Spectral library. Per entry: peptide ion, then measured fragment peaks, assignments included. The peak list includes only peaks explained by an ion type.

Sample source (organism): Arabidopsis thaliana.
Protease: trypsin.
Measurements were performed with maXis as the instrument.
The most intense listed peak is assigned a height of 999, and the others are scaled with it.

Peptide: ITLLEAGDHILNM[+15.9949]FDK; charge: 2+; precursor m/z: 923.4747
1405.6332|914 = y12
1205.5743|771 = y10
1176.6689|783 = b11
1063.5750|612 = b10
1033.5100|641 = y8
950.4906|520 = b9
914.9665|849 = p-17(2+)
914.4689|596 = p-18(2+)
891.4706|742 = p-64(2+)
816.4016|637 = y14(2+)
783.3735|478 = y6
409.2064|999 = y3
328.2238|809 = b3
215.1389|456 = b2
Estimated confidence: high, 99%

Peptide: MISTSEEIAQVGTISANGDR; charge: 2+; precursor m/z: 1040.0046
1460.7343|107 = b14
1442.7266|111 = b14-18
1430.7220|92 = y14
1347.6309|95 = b13
1301.6787|67 = y13
1189.5886|217 = b11
1188.5989|211 = y12
1171.5645|60 = b11-18
1117.5593|253 = y11
1090.5050|170 = b10
1031.0000|117 = p-18(2+)
989.4973|366 = y10
962.4490|147 = b9
917.9414|40 = y18(2+)
890.4277|999 = y9
833.4045|59 = y8
778.3307|151 = b7
760.3179|77 = b7-18
732.3641|85 = y7
649.2882|60 = b6
631.2744|57 = b6-18
619.2796|477 = y6
532.2408|42 = y5
461.2121|58 = y4
415.2007|74 = b4-18
347.1669|51 = y3
Estimated confidence: high, 99%